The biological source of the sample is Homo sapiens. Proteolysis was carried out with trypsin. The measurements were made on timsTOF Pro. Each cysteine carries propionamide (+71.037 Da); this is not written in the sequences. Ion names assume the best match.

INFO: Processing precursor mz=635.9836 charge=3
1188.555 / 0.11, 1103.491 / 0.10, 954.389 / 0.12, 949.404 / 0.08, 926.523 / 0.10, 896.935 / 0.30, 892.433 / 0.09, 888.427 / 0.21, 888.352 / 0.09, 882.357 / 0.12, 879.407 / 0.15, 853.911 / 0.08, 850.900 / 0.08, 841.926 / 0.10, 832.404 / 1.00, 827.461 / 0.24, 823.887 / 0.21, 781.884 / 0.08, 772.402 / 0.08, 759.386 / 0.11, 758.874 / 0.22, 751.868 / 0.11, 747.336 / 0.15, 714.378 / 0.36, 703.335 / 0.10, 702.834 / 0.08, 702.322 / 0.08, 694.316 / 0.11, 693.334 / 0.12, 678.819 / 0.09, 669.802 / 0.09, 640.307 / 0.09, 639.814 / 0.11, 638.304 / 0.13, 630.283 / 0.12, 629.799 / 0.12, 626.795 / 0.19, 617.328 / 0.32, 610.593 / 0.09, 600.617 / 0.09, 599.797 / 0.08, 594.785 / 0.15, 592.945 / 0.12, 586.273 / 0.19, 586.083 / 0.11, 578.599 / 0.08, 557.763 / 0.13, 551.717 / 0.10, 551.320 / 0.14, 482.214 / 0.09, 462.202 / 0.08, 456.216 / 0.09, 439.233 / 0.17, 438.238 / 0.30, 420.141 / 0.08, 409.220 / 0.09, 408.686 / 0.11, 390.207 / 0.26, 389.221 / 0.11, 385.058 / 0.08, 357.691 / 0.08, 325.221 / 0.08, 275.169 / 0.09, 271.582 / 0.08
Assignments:
- y2, 275.169
- y3, 438.238
- y4, 551.320
- y9, 1188.555
- y9 2+, 594.785
- y10 2+, 638.304
- y11 2+, 702.322
- y12 2+, 758.874
- y13 2+, 832.404
- y14 2+, 896.935
- b3, 390.207
- y9-NH3 2+, 586.273
- y10-NH3 2+, 629.799
- y11-H2O 2+, 693.334
- y13-NH3 2+, 823.887
- y14-NH3 2+, 888.427
- b11-NH3 2+, 669.802
- int FLQ, 389.221
Potential peptides:
1) IEFLQSHENQEIYQK [0.99]
Molecular formula: C85H128N22O28
Calculated monoisotopic mass: 1904.9268 Da
Error: +1.1 ppm
Backbone bonds with an ion: 9 of 14
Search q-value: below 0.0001
Measured neutral mass: 1904.929 Da
Residues the ladder does not order: H7-E11, Q14-K15